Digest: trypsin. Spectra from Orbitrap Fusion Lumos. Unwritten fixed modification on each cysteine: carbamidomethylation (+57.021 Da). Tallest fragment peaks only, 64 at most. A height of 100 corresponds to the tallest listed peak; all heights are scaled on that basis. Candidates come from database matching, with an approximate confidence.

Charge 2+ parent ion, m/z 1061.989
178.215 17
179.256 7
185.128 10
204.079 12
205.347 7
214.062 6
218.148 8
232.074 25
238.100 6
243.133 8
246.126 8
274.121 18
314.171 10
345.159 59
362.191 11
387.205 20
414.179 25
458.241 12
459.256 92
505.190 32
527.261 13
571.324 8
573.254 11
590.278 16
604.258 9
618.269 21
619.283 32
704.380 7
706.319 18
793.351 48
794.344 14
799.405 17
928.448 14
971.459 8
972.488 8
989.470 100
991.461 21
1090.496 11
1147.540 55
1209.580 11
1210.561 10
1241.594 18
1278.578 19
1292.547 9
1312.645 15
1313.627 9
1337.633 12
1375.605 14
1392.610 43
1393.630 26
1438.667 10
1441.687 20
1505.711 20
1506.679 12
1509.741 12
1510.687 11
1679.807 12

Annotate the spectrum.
[(989.470, "y10+"), (459.256, "y5+"), (345.159, "b3+"), (1147.540, "y12+"), (793.351, "y8+"), (1392.610, "y14+"), (505.190, "b4+"), (619.283, "y6+"), (232.074, "b2+"), (618.269, "b5+"), (387.205, "internal LCL"), (1505.711, "y15+"), (1278.578, "y13+"), (706.319, "y7+"), (274.121, "internal LC"), (590.278, "a5+"), (1375.605, "y14-NH3+"), (204.079, "a2+"), (458.241, "internal ALCL"), (185.128, "internal AL"), (971.459, "y10-H2O+"), (246.126, "internal LC-CO"), (214.062, "b2-H2O+")]

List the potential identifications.
CALCLINMGTPVSSCPGGTK
Chance of being right: 99%